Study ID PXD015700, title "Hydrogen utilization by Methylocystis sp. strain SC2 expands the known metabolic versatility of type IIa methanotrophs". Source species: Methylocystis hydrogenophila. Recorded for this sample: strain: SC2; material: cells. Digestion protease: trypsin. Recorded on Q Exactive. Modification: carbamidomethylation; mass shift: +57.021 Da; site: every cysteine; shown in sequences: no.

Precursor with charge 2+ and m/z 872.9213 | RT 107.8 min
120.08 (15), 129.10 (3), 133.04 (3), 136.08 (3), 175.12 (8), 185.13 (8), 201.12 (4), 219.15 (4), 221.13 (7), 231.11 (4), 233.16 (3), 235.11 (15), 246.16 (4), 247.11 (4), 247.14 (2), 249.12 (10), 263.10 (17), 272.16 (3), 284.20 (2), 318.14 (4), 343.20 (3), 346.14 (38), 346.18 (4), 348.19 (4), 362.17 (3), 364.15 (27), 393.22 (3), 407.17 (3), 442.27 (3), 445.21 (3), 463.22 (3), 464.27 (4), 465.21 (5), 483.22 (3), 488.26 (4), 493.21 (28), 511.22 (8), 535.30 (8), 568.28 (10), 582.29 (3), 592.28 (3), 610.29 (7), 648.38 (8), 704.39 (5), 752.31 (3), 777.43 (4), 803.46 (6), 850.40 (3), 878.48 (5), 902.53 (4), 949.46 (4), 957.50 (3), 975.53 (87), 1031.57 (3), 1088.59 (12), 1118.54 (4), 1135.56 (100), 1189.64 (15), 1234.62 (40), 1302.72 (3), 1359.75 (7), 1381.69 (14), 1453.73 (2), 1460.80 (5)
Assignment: DFTFVCPTEIAAFAR (prob. 0.99)
Mods: only the fixed ones
Formula: C80H117N19O23S
Monoisotopic mass: 1743.8290 Da
Error: -0.6 ppm
Cleavages seen: 12 of 14
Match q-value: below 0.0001
Fragment matches:
120.08 15 imm(F)
129.10 3 ?
133.04 3 imm(C(cam))
136.08 3 ?
175.12 8 y1
185.13 8 internal IA
201.12 4 ?
219.15 4 internal FV-CO
221.13 7 internal FT-CO
231.11 4 internal FT-H2O
233.16 3 ?
235.11 15 a2
246.16 4 y2
247.11 4 ?
247.14 2 internal FV
249.12 10 internal FT
263.10 17 b2
272.16 3 ?
284.20 2 ?
318.14 4 ?
343.20 3 ?
346.14 38 b3-H2O
346.18 4 ?
348.19 4 internal TFV
362.17 3 ?
364.15 27 b3
393.22 3 y3
407.17 3 internal FVC
442.27 3 ?
445.21 3 ?
463.22 3 ?
464.27 4 ?
465.21 5 ?
483.22 3 a4
488.26 4 y9²⁺
493.21 28 b4-H2O
511.22 8 b4
535.30 8 y5
568.28 10 y10²⁺
582.29 3 a5
592.28 3 b5-H2O
610.29 7 b5
648.38 8 y6
704.39 5 ?
752.31 3 b6-H2O
777.43 4 y7
803.46 6 ?
850.40 3 ?
878.48 5 y8
902.53 4 ?
949.46 4 ?
957.50 3 ?
975.53 87 y9
1031.57 3 ?
1088.59 12 ?
1118.54 4 y10-NH3
1135.56 100 y10
1189.64 15 ?
1234.62 40 y11
1302.72 3 ?
1359.75 7 ?
1381.69 14 y12
1453.73 2 ?
1460.80 5 ?